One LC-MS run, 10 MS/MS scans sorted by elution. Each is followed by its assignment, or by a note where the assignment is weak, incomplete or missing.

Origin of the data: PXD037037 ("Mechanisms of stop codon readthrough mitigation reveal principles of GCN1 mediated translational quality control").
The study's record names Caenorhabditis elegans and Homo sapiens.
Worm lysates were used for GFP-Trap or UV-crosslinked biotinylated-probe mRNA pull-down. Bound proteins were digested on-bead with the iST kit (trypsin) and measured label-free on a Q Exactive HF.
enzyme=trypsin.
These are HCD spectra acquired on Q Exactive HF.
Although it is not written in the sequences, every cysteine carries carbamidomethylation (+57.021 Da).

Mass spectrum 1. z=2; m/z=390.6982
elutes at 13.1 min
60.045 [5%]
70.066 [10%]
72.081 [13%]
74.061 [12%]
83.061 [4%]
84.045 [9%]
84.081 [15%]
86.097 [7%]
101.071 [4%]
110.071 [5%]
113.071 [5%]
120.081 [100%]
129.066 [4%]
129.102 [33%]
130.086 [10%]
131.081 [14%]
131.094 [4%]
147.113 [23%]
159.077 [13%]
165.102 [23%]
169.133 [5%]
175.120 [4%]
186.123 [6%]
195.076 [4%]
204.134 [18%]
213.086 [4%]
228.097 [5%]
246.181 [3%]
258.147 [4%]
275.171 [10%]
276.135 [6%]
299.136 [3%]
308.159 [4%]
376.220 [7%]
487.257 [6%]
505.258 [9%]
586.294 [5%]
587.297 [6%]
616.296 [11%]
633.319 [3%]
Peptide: FQETAGK (prob. 98%)
PTMs: none | Theoretical neutral mass: 779.3814 Da | Organism: Caenorhabditis elegans
Annotation: y_1 (147.113) | y_2 (204.134) | y_3 (275.171) | y_4 (376.220) | y_5 (505.258) | y_6 (633.319) | b_2 (276.135) | y_1-H2O (129.102) | y_1-NH3 (130.086) | y_2-H2O (186.123) | y_3-NH3 (258.147) | y_5-H2O (487.257) | y_6-NH3 (616.296) | y_6-H2O^2+ (308.159) | int(AG) (129.066) | Imm-T (74.061) | Imm-E-H2O (84.045) | Imm-K-NH3 (84.081) | Imm-Q (101.071) | Imm-F (120.081)

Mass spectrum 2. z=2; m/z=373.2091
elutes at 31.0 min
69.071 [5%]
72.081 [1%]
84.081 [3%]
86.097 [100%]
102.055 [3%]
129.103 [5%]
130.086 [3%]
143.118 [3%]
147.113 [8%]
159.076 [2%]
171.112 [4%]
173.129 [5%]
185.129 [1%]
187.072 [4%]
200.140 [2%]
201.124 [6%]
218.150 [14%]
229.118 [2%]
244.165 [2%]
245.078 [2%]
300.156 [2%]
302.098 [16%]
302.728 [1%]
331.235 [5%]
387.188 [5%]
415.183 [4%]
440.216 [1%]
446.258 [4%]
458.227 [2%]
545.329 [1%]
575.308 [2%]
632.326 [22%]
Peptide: IGEDIAK (prob. 90%)
PTMs: none | Theoretical neutral mass: 744.4018 Da | Organism: Caenorhabditis elegans
Annotation: y_1 (147.113) | y_2 (218.150) | y_3 (331.235) | y_4 (446.258) | y_5 (575.308) | y_6 (632.326) | b_2 (171.112) | b_3 (300.156) | b_4 (415.183) | y_1-H2O (129.103) | y_1-NH3 (130.086) | y_2-H2O (200.140) | y_2-NH3 (201.124) | a_2 (143.118) | a_4 (387.188) | int(GE-CO) (159.076) | int(IA) (185.129) | int(GE) (187.072) | int(DI) (229.118) | int(ED) (245.078) | int(GED) (302.098) | Imm-K-NH3 (84.081) | Imm-L/I (86.097) | Imm-E (102.055)

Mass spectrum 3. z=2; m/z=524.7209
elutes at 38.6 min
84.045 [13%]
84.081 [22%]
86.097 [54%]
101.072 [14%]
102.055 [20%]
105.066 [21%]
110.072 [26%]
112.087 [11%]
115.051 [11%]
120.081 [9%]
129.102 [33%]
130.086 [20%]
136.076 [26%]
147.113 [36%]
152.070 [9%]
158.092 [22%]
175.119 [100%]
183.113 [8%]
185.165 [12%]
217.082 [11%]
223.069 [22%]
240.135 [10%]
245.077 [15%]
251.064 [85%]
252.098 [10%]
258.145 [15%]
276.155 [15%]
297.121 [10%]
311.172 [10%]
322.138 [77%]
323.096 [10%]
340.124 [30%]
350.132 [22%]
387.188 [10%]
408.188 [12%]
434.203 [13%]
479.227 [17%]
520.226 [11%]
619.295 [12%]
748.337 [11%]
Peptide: unknown

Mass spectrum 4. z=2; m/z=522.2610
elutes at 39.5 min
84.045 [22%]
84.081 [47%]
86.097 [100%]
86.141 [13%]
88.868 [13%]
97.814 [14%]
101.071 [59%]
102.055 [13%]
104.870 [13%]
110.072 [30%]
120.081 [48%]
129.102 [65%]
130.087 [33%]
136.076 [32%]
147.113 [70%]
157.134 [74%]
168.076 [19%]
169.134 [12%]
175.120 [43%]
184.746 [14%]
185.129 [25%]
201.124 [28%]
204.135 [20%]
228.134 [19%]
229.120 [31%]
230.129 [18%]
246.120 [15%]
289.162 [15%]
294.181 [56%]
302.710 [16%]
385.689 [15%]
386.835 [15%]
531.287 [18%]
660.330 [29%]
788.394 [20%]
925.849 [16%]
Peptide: no peptide assigned

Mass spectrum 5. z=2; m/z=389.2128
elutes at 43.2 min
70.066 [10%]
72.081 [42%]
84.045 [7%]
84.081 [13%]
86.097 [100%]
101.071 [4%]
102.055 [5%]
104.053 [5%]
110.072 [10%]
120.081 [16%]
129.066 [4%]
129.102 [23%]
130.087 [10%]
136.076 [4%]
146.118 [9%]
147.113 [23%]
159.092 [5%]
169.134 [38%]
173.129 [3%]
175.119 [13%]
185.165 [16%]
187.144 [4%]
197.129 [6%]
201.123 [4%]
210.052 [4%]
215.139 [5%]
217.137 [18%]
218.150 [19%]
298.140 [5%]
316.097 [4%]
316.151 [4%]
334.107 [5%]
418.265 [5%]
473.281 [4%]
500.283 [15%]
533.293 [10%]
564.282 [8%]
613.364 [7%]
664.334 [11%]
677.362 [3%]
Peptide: no peptide assigned

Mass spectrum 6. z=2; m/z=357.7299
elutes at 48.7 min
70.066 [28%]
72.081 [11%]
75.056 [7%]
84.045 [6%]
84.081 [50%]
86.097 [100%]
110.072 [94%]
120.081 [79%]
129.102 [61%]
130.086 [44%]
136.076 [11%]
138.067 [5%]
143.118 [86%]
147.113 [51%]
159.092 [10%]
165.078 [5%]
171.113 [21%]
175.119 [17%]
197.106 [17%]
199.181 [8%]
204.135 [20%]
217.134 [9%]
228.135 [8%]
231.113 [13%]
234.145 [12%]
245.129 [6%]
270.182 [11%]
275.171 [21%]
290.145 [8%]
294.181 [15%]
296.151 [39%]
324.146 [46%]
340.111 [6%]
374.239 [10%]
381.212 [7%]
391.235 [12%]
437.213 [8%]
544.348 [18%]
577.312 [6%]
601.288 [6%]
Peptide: GIGLVAGK (prob. 90%)
PTMs: none | Theoretical neutral mass: 713.4436 Da | Organism: Caenorhabditis elegans
Annotation: y_1 (147.113) | y_2 (204.135) | y_3 (275.171) | y_4 (374.239) | y_6 (544.348) | b_2 (171.113) | b_3 (228.135) | y_1-H2O (129.102) | y_1-NH3 (130.086) | a_2 (143.118) | int(GLV) (270.182) | Imm-V (72.081) | Imm-K-NH3 (84.081) | Imm-L/I (86.097)

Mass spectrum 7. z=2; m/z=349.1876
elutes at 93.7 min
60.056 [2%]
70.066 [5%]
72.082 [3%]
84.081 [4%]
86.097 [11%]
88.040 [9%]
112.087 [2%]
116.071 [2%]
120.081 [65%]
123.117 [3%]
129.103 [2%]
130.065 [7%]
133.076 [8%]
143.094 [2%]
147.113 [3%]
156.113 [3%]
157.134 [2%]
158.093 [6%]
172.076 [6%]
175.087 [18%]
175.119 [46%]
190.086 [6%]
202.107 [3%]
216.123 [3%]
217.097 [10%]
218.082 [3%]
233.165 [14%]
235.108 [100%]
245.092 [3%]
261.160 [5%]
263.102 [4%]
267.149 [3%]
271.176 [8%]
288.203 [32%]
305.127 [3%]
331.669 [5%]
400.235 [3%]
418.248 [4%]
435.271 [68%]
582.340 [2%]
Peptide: not identified

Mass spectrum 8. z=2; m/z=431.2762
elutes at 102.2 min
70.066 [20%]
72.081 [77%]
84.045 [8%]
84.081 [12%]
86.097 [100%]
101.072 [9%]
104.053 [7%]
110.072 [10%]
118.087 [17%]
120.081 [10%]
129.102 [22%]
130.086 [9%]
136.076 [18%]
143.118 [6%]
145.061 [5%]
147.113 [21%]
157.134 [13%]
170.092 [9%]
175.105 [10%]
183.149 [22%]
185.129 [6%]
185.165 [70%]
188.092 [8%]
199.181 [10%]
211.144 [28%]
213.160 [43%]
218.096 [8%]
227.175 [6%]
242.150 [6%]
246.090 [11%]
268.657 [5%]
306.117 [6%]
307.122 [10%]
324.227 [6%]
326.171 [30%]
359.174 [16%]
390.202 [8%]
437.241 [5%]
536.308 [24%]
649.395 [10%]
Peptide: unassigned

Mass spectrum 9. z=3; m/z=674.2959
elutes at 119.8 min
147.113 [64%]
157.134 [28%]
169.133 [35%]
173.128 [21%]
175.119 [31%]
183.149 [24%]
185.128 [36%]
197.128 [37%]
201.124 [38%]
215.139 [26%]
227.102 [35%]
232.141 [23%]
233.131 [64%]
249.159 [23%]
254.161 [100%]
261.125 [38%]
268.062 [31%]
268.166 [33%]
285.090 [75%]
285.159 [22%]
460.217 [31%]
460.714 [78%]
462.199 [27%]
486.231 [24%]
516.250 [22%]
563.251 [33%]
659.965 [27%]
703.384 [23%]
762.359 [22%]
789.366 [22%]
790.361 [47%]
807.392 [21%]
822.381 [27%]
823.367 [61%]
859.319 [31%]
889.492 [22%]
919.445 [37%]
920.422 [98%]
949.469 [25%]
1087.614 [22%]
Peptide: unassigned

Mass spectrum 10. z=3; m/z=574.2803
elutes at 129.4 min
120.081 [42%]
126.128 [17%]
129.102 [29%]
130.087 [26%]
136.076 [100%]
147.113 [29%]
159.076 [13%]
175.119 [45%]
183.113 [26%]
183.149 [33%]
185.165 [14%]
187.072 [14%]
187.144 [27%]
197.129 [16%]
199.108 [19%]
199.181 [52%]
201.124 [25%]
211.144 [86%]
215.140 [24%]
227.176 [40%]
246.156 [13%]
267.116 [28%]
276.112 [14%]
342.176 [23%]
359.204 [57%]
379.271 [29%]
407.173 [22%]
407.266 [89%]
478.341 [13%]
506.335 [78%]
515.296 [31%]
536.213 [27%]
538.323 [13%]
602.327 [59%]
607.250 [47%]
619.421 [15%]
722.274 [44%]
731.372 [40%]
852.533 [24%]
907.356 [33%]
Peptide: no confident match